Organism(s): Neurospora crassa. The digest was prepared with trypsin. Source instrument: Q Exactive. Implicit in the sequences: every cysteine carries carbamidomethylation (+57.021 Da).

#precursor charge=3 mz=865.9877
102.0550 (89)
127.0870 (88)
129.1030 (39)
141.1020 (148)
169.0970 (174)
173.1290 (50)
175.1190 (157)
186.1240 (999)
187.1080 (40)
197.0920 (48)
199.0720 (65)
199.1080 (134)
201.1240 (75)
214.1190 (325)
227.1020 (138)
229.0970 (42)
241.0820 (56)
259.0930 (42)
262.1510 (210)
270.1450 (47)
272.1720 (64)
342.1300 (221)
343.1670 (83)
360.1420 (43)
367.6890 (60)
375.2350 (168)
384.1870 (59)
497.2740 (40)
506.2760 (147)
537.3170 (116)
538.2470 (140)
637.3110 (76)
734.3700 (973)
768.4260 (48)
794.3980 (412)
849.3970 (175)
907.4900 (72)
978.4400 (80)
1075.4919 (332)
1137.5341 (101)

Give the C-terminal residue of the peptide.
Residue: arginine (R).

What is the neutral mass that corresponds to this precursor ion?
2594.941 Da; that is (m/z − 1.00728) times 3.

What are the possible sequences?
NVEEDNES(+79.97)DLS(+79.97)EPEDPMMLSR (confident)

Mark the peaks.
Imm-E = 102.06 | internal LS-CO = 173.13 | y1+ = 175.12 | a2+ = 186.12 | b2-NH3+ = 197.09 | internal EP-CO = 199.11 | internal LS = 201.12 | b2+ = 214.12 | internal EP = 227.10 | internal EE-H2O = 241.08 | internal EE = 259.09 | y2+ = 262.15 | internal PED = 342.13 | internal PMM = 360.14 | y6++ = 367.69 | y3+ = 375.24 | y4+ = 506.28 | y9++ = 538.25 | y5+ = 637.31 | y6+ = 734.37 | y7+ = 849.40 | y8+ = 978.44 | y9+ = 1075.49

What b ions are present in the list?
b2.

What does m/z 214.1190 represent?
m/z 214.1190 is labelled b2+, which refers to the first 2 residues (NV), charge 1+.

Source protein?
Zuotin (NCU03009, Q1K934), residues 72 to 92.

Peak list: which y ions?
y1, y2, y3, y4, y5, y6, y7, y8 and y9.